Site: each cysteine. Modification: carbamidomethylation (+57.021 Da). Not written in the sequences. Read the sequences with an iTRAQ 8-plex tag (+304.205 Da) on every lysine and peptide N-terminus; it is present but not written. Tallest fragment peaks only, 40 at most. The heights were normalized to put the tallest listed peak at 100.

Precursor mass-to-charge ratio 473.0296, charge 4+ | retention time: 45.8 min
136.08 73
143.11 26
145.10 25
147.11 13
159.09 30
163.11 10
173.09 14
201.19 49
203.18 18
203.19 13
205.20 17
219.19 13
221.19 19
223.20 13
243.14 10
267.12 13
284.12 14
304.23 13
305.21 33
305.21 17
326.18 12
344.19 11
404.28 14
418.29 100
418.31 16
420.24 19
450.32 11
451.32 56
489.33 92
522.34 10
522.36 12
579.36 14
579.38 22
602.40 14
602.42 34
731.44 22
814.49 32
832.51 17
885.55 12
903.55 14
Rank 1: LALETALMYGAK [0.99]
Calculated mass: 1888.0953 Da
Mass error: -3.2 ppm
Matched intensity: 48%
Bond coverage: 8 of 11
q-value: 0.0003
Protein: Transglutaminase-like domain-containing protein (F13A1, A0ABI7ZQ87)
Position in protein: 493-504
Species: Felis catus
Neutral mass: 1888.089 Da
Stretches of unproven order: E4-T5, L7-Y9
Fragment matches:
451.32 y1
522.36 y2
579.38 y3
418.29 b1
489.33 b2
602.42 b3
832.51 b5
903.55 b6
814.49 b5-H2O
885.55 b6-H2O
136.08 imm(Y)

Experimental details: organism=Felis catus. Experimental condition: time: 7 days post-infection. Enzymatic digestion was performed using trypsin. MS/MS acquired on TripleTOF 5600.